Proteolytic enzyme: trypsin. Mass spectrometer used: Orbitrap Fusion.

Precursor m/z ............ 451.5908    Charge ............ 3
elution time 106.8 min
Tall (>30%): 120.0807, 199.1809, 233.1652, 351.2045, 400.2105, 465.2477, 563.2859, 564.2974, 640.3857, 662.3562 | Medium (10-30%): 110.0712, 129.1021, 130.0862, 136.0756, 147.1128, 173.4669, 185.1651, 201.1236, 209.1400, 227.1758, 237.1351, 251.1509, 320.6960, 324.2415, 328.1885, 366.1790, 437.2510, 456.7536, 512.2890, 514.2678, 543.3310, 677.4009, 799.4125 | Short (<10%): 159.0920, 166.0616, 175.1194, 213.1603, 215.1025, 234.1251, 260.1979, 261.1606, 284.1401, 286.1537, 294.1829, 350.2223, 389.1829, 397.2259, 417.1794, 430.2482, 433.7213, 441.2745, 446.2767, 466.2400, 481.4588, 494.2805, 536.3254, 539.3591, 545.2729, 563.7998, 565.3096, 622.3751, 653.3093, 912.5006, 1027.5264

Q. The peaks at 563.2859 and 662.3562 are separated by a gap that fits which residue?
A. Gap 99.0703: valine (V), residue mass 99.0684.

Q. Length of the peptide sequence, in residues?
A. It has 12 residues.

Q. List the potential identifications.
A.
#1 LLVDIHVPDGFK: confident

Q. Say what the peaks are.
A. 110.0712 -> imm. H; 120.0807 -> imm. F; 129.1021 -> y1-H2O; 130.0862 -> y1-NH3; 147.1128 -> y1; 185.1651 -> internal LV-CO; 199.1809 -> a2; 209.1400 -> internal HV-CO; 213.1603 -> internal LV; 215.1025 -> internal VD; 227.1758 -> b2; 237.1351 -> internal HV; 251.1509 -> internal IH; 294.1829 -> y2; 328.1885 -> internal LVD; 350.2223 -> internal IHV; 351.2045 -> y3; 366.1790 -> internal DIH; 400.2105 -> y7 2+; 417.1794 -> internal PDGF; 441.2745 -> b4; 456.7536 -> y8 2+; 465.2477 -> internal VDIH; 514.2678 -> y9 2+; 545.2729 -> y5-H2O; 563.2859 -> y5; 563.7998 -> y10 2+; 662.3562 -> y6; 799.4125 -> y7; 912.5006 -> y8; 1027.5264 -> y9

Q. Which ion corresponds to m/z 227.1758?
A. m/z 227.1758 is assigned as b2, that is, the first 2 residues (LL), charge 1+.

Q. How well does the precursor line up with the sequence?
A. The calculated m/z equals 451.5906; accordingly, the error equals +0.4 ppm.

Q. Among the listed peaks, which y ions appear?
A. y1, y2, y3, y5, y6, y7, y8, y9 and y10.

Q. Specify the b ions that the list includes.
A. b2 and b4.